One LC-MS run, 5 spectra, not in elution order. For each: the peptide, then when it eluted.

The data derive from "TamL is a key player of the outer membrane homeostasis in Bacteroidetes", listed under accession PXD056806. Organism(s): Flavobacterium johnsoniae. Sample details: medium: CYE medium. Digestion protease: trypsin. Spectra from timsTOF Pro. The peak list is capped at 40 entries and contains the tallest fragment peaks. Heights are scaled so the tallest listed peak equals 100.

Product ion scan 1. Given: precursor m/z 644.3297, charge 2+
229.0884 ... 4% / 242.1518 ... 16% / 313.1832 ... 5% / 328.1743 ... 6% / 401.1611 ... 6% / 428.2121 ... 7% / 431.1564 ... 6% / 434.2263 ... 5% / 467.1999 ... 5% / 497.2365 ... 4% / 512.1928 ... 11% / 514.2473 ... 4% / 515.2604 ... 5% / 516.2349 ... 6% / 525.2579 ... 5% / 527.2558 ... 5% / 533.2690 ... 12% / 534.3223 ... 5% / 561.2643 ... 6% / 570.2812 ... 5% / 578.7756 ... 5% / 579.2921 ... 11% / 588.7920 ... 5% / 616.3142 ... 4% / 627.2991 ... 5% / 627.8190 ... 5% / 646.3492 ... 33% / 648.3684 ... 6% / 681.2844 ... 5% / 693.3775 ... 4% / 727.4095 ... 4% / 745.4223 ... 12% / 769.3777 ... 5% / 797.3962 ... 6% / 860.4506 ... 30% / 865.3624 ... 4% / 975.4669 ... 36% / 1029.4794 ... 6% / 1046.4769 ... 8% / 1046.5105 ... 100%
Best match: LQADDVITNNGK
Match confidence: 99%
Assignments: 533.2690 y5 | 646.3492 y6 | 745.4223 y7 | 860.4506 y8 | 975.4669 y9 | 1046.5105 y10 | 242.1518 b2 | 313.1832 b3 | 428.2121 b4 | 515.2604 y5-H2O | 516.2349 y5-NH3 | 727.4095 y7-H2O | 1029.4794 y10-NH3 | 578.7756 y11-H2O^2
Recorded at 28.7 min

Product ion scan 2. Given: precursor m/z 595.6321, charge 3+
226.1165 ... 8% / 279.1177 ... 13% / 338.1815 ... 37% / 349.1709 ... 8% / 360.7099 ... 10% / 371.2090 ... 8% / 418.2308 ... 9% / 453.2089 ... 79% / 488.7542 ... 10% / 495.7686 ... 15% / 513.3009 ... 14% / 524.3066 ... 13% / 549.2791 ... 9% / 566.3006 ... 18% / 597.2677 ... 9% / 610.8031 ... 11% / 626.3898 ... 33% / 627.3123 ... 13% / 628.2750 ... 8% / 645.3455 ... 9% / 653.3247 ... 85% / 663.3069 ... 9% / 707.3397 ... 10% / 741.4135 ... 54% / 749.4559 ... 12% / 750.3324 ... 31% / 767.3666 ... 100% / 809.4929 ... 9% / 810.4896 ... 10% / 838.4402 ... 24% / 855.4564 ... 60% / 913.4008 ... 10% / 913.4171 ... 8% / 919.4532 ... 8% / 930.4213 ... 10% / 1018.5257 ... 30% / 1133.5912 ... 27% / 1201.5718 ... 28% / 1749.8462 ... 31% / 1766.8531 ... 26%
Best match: KVDLGLDNYNSLDYR
Match confidence: 99%
Assignments: 338.1815 y2 | 453.2089 y3 | 566.3006 y4 | 653.3247 y5 | 767.3666 y6 | 930.4213 y7 | 513.3009 b5 | 626.3898 b6 | 741.4135 b7 | 371.2090 b7^2 | 855.4564 b8 | 1018.5257 b9 | 750.3324 y6-NH3 | 913.4008 y7-NH3 | 628.2750 y10-NH3^2 | 838.4402 b8-NH3 | 1201.5718 b11-H2O
Recorded at 58.0 min

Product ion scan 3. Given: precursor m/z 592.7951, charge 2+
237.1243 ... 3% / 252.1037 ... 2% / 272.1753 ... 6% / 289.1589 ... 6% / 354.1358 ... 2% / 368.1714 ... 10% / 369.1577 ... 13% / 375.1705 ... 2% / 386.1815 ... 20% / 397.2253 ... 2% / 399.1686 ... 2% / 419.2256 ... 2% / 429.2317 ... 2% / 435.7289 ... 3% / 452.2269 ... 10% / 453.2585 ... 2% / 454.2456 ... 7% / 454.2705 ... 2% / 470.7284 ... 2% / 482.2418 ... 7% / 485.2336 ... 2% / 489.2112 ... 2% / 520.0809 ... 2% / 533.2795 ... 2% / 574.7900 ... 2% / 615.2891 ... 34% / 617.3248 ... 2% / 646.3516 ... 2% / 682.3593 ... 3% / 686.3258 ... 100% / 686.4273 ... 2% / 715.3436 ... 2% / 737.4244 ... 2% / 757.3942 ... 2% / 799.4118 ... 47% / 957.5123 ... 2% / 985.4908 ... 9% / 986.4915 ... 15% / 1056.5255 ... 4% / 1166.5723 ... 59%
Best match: QAWIAYYNR
Match confidence: 99%
Assignments: 289.1589 y2 | 452.2269 y3 | 615.2891 y4 | 686.3258 y5 | 799.4118 y6 | 985.4908 y7 | 1056.5255 y8 | 386.1815 b3 | 368.1714 b3-H2O | 369.1577 b3-NH3 | 482.2418 b4-NH3
Recorded at 61.4 min

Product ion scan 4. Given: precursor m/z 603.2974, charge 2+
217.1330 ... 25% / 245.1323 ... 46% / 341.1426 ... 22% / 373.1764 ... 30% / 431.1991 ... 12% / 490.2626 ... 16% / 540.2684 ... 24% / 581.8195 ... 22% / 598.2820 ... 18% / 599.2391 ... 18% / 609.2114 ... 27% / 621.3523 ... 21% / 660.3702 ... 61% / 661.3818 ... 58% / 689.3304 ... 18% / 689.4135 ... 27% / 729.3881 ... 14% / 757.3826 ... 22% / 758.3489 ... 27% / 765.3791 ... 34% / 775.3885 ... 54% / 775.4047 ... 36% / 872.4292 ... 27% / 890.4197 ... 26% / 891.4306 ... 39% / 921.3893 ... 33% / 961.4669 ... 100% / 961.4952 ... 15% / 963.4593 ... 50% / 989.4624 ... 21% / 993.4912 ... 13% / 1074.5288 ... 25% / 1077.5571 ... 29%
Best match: MLADN[Deamidated]GITDVR
Match confidence: 99%
Assignments: 490.2626 y4 | 660.3702 y6 | 775.3885 y7 | 890.4197 y8 | 961.4669 y9 | 1074.5288 y10 | 245.1323 b2 | 431.1991 b4 | 757.3826 y7-H2O | 217.1330 a2
Recorded at 43.7 min

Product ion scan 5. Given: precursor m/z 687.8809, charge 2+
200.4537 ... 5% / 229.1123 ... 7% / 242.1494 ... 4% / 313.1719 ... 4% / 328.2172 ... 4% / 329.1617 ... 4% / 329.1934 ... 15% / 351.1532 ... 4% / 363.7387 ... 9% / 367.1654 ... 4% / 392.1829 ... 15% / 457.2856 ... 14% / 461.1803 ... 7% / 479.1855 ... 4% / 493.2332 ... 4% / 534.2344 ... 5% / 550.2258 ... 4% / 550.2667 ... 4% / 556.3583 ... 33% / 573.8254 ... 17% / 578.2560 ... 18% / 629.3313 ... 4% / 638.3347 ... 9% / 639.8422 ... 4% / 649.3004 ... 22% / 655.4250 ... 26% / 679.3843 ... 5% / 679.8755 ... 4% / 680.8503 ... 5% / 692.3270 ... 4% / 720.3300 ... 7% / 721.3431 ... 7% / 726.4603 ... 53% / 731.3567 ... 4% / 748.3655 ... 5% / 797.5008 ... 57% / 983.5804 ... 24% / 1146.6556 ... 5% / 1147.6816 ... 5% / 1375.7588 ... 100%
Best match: VEYWAAVVKPGR
Match confidence: 99%
Assignments: 329.1934 y3 | 457.2856 y4 | 556.3583 y5 | 655.4250 y6 | 328.2172 y6^2 | 726.4603 y7 | 363.7387 y7^2 | 797.5008 y8 | 983.5804 y9 | 1146.6556 y10 | 573.8254 y10^2 | 392.1829 b3 | 578.2560 b4 | 649.3004 b5 | 720.3300 b6 | 550.2667 a4 | 242.1494 internal AAV | 329.1617 internal WAA
Recorded at 60.1 min